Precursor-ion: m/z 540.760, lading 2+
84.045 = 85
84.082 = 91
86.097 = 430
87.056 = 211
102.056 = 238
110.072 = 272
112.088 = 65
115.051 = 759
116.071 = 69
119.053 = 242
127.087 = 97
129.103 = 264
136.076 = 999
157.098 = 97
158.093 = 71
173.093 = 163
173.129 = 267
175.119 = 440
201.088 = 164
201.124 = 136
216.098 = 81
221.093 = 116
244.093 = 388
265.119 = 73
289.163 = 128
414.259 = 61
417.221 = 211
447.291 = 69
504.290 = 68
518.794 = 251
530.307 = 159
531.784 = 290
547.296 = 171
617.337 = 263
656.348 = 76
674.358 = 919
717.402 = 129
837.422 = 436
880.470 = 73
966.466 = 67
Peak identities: 175.119 (y1 +R); 289.163 (y2 +N); 417.221 (y3 +Q); 530.307 (y4 +L); 617.337 (y5 +S); 674.358 (y6 +G); 837.422 (y7 +Y); 966.466 (y8 +E); 115.051 (b1 +[Carbamyl]-A); 244.093 (b2 +E); 158.093 (y1-NH3); 656.348 (y6-H2O); 87.056 (a1); 216.098 (a2); 173.129 (internal-SL-CO); 201.124 (internal-SL); 221.093 (internal-YG); 84.045 (immonium E-H2O); 86.097 (immonium L/I); 102.056 (immonium E); 112.088 (immonium R-NH3); 136.076 (immonium Y)
Sequences that fit:
- [Carbamyl]-AEYGSLQNR | 85%
Molecular formula: C44H69N15O17; Theoretical neutral mass: 1079.4996 Da; Taxon: Candidatus Nitrospira; Observed mass: 1079.505 Da; Residues whose order the peaks leave open: none

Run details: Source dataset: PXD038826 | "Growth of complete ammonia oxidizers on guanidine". The biological source of the sample is Candidatus Nitrospira inopinata. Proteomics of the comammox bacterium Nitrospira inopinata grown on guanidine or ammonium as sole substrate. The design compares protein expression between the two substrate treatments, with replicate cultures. For digestion, trypsin was used. MS2 spectra: HCD, acquired on Q Exactive HF.